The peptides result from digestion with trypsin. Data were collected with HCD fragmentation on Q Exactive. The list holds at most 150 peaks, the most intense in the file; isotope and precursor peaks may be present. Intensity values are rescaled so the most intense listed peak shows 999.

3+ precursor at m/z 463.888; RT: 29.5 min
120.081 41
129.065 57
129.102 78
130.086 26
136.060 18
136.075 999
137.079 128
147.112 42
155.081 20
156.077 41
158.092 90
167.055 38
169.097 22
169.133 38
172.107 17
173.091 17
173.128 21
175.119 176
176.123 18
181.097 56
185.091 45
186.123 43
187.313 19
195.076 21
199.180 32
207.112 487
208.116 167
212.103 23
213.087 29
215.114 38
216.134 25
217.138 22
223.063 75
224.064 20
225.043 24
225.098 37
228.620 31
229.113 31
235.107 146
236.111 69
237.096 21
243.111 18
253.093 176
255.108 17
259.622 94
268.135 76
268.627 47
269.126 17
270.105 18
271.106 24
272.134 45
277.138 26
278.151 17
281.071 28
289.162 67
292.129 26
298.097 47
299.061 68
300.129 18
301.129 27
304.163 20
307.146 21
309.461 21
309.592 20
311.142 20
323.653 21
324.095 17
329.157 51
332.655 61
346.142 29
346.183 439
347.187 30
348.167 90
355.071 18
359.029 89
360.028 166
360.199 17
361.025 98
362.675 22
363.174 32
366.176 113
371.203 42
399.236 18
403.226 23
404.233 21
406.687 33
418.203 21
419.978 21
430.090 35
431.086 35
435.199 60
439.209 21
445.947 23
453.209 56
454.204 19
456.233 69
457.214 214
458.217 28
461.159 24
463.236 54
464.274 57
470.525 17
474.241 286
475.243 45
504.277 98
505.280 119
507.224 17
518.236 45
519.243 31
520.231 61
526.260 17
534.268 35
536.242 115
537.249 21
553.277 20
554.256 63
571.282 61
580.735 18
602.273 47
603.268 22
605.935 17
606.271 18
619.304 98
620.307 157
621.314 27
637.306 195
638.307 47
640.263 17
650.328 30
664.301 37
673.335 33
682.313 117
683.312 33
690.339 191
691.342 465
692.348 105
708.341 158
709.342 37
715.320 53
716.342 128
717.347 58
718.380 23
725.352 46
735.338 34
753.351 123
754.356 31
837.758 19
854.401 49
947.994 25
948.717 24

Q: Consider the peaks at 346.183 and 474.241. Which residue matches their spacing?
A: The peaks are 128.058 apart, matching glutamine (Q) with residue mass 128.059.

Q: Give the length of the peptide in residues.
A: The peptide is 13 residues long.

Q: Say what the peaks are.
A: 175.119 y1, 289.162 y3, 346.183 y4, 474.241 y5, 637.306 y6, 708.341 y7, 418.203 y12^3+, 253.093 b2, 366.176 b3, 453.209 b4, 554.256 b5, 682.313 b6, 753.351 b7, 158.092 y1-17, 215.114 y2-17, 272.134 y3-17, 329.157 y4-17, 457.214 y5-17, 229.113 y5-17^2+, 348.167 b3-18, 435.199 b4-18, 536.242 b5-18, 268.627 b5-18^2+, 664.301 b6-18, 332.655 b6-18^2+, 735.338 b7-18, 225.098 a2, 526.260 a5, 725.352 a7, 207.112 internal-AY-28, 235.107 internal-AY, 292.129 internal-YQ, 300.129 internal-QGGG, 136.075 imm Y, 137.079 imm Y isotope, 176.123 y1 isotope, 208.116 internal-AY-28 isotope, 269.126 b5-18^2+ isotope, 347.187 y4 isotope, 458.217 y5-17 isotope, 475.243 y5 isotope, 537.249 b5-18 isotope, 638.307 y6 isotope, 683.312 b6 isotope, 709.342 y7 isotope, 754.356 b7 isotope

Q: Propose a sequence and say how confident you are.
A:
* HDLSTQAYQGGGR - 99%